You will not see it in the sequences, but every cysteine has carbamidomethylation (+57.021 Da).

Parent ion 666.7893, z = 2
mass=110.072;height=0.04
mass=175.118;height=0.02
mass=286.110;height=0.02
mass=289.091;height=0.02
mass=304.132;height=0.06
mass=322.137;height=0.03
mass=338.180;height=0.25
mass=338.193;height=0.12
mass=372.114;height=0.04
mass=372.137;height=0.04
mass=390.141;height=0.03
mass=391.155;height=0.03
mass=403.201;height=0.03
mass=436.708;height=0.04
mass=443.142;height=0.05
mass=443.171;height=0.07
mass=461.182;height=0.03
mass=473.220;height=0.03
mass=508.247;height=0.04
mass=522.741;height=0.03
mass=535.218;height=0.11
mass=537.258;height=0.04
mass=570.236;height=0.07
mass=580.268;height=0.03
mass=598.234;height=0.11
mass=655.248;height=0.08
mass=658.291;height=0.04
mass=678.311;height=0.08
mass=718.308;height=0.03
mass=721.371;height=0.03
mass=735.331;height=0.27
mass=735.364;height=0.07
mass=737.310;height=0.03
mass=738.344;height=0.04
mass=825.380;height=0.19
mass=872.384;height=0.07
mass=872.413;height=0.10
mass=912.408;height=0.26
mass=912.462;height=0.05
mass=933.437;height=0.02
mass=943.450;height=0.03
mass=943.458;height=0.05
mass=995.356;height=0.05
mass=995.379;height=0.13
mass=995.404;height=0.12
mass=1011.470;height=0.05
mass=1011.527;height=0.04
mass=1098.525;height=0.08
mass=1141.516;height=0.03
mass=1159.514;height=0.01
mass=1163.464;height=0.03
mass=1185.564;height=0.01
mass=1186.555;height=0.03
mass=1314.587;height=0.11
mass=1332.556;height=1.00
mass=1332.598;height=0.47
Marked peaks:
* 1332.556 = p
* 735.331 = y6
* 338.180 = y2
* 995.379 = b9
* 598.234 = b5
* 872.413 = y7
* 655.248 = b6
* 678.311 = y5
* 570.236 = a5
* 110.072 = imm. H
* 436.708 = y7^2
* 580.268 = y10^2
* 718.308 = y6-NH3
* 943.450 = y8
* 522.741 = y9^2
* 1141.516 = y10-H2O
* 175.118 = y1
* 1159.514 = y10
Match: (ac)-MDTAHGPQDYR
Conf.: probable
Mods: acetylation on the N-terminus
Formula: C55H81N17O20S
Precursor error: +5.7 ppm
Share of listed intensity explained: 47%
Protein: Synaptobrevin domain-containing protein (D915_009028, A0A2H1BXE5)
Taxon: Fasciola hepatica
Neutral mass: 1331.564 Da
Stretches of unproven order: P7-D9

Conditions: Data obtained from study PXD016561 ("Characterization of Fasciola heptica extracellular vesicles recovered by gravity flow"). Source species: Fasciola hepatica. Experimental condition: material: extracellular vesicles from excretory-secretory products; time: adult stage, 5 h culture; extract: gravity flow dialysis isolation. Protein cleavage by trypsin.